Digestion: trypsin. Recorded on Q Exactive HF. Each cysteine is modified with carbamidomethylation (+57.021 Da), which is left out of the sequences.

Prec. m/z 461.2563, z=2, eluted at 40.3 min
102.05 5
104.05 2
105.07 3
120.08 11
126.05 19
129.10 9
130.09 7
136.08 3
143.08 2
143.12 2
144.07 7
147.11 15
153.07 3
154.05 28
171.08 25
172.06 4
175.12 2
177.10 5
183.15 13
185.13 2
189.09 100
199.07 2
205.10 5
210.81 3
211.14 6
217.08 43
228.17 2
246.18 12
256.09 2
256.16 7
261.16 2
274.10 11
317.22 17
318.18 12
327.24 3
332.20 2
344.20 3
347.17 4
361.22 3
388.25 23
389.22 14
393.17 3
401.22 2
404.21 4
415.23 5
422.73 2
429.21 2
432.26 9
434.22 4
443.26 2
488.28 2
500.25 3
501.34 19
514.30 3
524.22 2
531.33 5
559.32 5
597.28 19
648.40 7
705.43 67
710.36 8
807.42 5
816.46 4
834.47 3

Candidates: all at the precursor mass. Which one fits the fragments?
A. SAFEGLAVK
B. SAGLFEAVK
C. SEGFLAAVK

C, that is, SEGFLAAVK. The b and y ion matches total 4 for A, 4 for B and 10 for C.

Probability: 99%
Fragment matches:
y1 147.11
y2 246.18
y3 317.22
y4 388.25
y5 501.34
y6 648.40
y7 705.43
y8 834.47
b2 217.08
b3 274.10
y1-H2O 129.10
y1-NH3 130.09
y2-H2O 228.17
y8-H2O 816.46
b2-H2O 199.07
b3-H2O 256.09
a2 189.09
internal AA 143.08
internal GF-CO 177.10
internal LA 185.13
internal GF 205.10
internal LAA 256.16
internal FL 261.16
internal GFL 318.18
internal FLA 332.20
internal GFLA 389.22
Imm-E 102.05
Imm-F 120.08